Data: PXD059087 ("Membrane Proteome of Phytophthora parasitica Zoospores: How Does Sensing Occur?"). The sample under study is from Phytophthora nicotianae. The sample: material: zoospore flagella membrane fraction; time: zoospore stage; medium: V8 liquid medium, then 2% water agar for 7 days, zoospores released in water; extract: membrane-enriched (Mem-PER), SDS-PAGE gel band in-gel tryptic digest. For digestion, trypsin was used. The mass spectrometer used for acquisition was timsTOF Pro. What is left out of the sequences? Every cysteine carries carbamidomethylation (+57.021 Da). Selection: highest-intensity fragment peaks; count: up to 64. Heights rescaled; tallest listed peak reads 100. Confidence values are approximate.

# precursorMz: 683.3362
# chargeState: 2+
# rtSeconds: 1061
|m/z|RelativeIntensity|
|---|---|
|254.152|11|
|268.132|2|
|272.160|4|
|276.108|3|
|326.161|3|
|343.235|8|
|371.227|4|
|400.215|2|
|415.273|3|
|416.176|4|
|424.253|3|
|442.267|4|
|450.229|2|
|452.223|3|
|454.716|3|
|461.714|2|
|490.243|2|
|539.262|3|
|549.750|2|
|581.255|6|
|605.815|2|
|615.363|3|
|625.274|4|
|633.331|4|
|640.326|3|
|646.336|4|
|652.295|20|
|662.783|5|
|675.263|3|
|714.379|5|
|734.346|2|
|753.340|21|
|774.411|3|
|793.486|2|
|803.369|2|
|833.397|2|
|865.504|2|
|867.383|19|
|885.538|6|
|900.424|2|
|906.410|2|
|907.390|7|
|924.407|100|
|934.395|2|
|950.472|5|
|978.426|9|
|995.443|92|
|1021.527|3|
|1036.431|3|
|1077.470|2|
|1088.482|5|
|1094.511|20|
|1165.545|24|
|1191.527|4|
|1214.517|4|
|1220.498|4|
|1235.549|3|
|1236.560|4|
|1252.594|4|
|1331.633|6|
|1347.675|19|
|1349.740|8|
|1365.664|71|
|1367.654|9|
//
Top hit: LSAVAGNTAMSGMR
Certainty: 99%
Also possible: none
Precursor error: +2.8 ppm; Cleavages seen: 9 of 13; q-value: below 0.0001; Order not shown by the fragments: M10-R14
Interpreted peaks: b3-18 = 254.152; b3 = 272.160; a4 = 343.235; b4 = 371.227; b5-18 = 424.253; b5 = 442.267; y5 = 581.255; y6 = 652.295; b8 = 714.379; y7 = 753.340; y8 = 867.383; y9 = 924.407; y10-17 = 978.426; y10 = 995.443; y11 = 1094.511; y12 = 1165.545; y13-17 = 1235.549; y13-17+i = 1236.560; y13 = 1252.594; p = 1365.664